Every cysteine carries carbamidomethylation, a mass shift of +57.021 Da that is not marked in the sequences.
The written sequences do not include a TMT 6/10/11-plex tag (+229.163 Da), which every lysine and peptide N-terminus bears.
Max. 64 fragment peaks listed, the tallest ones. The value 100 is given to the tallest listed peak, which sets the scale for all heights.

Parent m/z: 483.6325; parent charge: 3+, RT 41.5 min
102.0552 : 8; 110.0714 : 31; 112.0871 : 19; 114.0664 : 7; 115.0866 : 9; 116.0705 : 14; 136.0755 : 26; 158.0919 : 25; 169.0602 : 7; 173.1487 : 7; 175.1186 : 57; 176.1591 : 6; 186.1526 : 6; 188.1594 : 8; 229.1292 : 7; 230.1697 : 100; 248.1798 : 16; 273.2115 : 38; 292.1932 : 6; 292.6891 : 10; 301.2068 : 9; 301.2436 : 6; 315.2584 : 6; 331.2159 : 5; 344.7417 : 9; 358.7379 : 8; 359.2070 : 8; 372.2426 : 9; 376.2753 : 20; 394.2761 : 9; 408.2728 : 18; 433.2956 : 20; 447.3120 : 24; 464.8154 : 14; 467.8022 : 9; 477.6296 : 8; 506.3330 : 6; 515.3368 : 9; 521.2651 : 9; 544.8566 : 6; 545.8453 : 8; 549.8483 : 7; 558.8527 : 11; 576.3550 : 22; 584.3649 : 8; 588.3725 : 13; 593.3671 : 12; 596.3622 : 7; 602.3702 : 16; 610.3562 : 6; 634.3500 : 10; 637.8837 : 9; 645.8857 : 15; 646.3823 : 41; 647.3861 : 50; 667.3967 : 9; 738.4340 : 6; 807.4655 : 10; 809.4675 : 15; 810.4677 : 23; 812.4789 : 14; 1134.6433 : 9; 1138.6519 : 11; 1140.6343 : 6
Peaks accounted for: 175.12 -> y1, 521.27 -> y5, 634.35 -> y6, 545.85 -> y8++, 359.21 -> b1, 358.74 -> b2++, 408.27 -> b3++, 464.82 -> b4++, 515.34 -> b5++, 558.85 -> b6++, 602.37 -> b7++, 637.88 -> b8++, 158.09 -> y1-NH3, 229.13 -> y2-NH3, 506.33 -> b5-H2O++, 549.85 -> b6-H2O++, 593.37 -> b7-H2O++, 331.22 -> a1, 477.63 -> precursor-H2O+++, 102.06 -> immonium E, 112.09 -> immonium R-NH3, 230.17 -> whole tag
Match: EKVLTSSAR
Probability: 99%
Formula: C57[13C]8H115N15[15N]2O19; Calculated mass: 1447.8764 Da; Intensity explained: 39%; Backbone bonds with an ion: 8 of 8; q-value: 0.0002; Species: Bos taurus; Observed mass: 1447.876 Da

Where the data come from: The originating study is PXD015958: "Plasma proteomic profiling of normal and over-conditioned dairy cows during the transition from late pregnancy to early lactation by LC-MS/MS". The biological material was derived from Bos taurus. Sample conditions: strain: Holstein; material: blood plasma. The protein sample was treated with trypsin for digestion. Spectra were acquired on Q Exactive Plus.